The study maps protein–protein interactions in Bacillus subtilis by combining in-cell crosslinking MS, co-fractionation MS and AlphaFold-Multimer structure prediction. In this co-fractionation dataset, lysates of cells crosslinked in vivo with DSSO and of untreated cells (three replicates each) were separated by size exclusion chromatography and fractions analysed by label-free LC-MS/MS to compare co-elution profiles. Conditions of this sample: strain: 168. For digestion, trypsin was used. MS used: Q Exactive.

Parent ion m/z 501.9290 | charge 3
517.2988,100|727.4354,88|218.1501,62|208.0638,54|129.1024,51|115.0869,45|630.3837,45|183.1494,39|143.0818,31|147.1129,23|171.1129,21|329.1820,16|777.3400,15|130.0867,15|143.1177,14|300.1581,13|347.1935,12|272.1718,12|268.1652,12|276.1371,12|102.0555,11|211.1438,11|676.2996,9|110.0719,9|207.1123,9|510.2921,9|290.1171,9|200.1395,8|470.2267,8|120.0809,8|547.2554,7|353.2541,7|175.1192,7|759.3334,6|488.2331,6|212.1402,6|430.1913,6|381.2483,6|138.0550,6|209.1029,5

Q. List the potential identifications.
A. AAM(ox)KEETPLGLEAK, probability 0.99

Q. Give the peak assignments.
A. 102.0555 imm. E, 115.0869 a2, 129.1024 y1-H2O, 130.0867 y1-NH3, 143.0818 b2, 143.1177 int LG-CO, 147.1129 y1, 171.1129 int LG, 183.1494 int PL-CO, 200.1395 y2-H2O, 211.1438 int PL, 218.1501 y2, 268.1652 int PLG, 276.1371 int M(ox)K, 290.1171 b3, 300.1581 int GLE, 329.1820 y3-H2O, 347.1935 y3, 381.2483 int PLGL, 488.2331 int KEET, 510.2921 int PLGLE, 517.2988 y5, 547.2554 b5, 630.3837 y6, 676.2996 b6, 727.4354 y7, 759.3334 b7-H2O, 777.3400 b7

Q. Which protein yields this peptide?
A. Adenylate kinase (adk, P16304), residues 37 to 50.